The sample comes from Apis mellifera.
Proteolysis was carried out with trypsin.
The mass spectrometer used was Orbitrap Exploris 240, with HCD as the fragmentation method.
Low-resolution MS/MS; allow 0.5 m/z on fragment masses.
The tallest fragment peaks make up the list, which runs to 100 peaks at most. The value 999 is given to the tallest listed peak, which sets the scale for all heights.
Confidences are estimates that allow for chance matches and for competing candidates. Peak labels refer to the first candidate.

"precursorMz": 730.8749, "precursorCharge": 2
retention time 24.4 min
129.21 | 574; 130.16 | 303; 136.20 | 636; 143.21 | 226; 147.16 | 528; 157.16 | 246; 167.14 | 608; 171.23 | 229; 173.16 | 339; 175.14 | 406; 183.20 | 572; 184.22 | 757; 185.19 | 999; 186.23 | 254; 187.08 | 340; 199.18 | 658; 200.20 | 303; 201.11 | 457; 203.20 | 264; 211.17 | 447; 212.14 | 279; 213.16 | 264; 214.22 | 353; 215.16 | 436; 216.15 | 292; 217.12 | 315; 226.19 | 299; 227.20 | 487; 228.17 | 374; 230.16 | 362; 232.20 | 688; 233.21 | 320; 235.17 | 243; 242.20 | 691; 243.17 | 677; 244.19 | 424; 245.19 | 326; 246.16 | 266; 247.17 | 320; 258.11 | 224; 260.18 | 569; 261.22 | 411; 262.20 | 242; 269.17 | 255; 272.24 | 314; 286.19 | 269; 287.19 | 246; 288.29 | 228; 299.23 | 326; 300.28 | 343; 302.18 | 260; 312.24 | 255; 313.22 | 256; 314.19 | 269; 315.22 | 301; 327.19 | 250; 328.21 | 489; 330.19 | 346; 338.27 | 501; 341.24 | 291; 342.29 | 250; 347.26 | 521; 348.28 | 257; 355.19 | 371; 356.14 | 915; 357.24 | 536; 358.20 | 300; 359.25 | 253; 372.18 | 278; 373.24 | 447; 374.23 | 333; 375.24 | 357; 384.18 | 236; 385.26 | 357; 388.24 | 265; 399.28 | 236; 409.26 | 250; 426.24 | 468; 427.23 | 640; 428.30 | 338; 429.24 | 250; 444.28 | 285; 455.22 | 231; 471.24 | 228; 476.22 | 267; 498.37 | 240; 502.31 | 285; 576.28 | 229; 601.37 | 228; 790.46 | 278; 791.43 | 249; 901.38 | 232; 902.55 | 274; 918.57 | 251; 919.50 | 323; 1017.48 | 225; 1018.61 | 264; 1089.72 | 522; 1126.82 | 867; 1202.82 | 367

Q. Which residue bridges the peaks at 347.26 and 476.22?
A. The interval measures 128.96 and matches glutamate (E), residue mass 129.04.

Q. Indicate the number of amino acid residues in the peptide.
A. It contains 13 residues.

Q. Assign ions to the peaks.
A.
147.16  y1 +K
347.26  y3 +SL
476.22  y4 +E
790.46  y7 +NEA
918.57  y8 +Q
1017.48  y9 +V
601.37  y11++ +IA
373.24  b3 +QMI
444.28  b4 +A
355.19  b3-H2O
426.24  b4-H2O
427.23  b4-NH3
232.20  a2
242.20  y2-H2O or b2-H2O
260.18  b2 or y2

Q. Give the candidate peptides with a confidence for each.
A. QMIAVQNEAESLK
Reliability: 0.95

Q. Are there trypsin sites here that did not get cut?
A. No.

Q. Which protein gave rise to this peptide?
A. Nucleoprotein TPR (LOC412508, A0A7M7GU02), residues 1554 to 1566.

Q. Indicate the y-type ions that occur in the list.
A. y1, y3, y4, y7, y8, y9 and y11.